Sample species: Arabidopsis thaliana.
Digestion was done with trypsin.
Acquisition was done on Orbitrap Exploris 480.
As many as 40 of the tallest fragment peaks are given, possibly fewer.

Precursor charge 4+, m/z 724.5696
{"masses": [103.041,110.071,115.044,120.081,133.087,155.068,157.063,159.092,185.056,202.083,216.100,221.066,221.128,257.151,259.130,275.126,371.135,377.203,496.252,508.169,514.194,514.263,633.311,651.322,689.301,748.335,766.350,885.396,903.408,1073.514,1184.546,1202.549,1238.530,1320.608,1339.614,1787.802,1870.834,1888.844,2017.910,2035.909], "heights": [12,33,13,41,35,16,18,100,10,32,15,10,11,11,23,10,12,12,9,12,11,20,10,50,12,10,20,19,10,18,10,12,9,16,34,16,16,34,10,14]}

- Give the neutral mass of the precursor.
  (m/z − 1.00728) × 4 = 2894.249 Da.

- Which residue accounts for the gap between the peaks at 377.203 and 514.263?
  Observed 137.060, residue mass 137.059, matched to histidine (H).

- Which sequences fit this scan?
  SNWEAGNTFTC(+45.99)SVLHEGLHN(+0.98)HHTEK
Confidence: 0.99

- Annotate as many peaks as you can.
  110.07 is immonium H | 120.08 is immonium F | 159.09 is immonium W | 185.06 is b2-NH3 | 202.08 is b2 | 259.13 is y2-NH3 | 275.13 is int HH | 371.14 is b3-NH3 | 377.20 is y3 | 496.25 is y4-H2O | 514.26 is y4 | 633.31 is y5-H2O | 651.32 is y5 | 748.34 is y6-H2O | 766.35 is y6 | 885.40 is y7-H2O | 903.41 is y7 | 1073.51 is y9 | 1184.55 is y10-H2O | 1202.55 is y10 | 1339.61 is y11 | 1787.80 is y15 | 1870.83 is y16-H2O | 1888.84 is y16 | 2017.91 is y17-H2O | 2035.91 is y17

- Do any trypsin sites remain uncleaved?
  Missed sites: 0.

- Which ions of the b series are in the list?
  b2.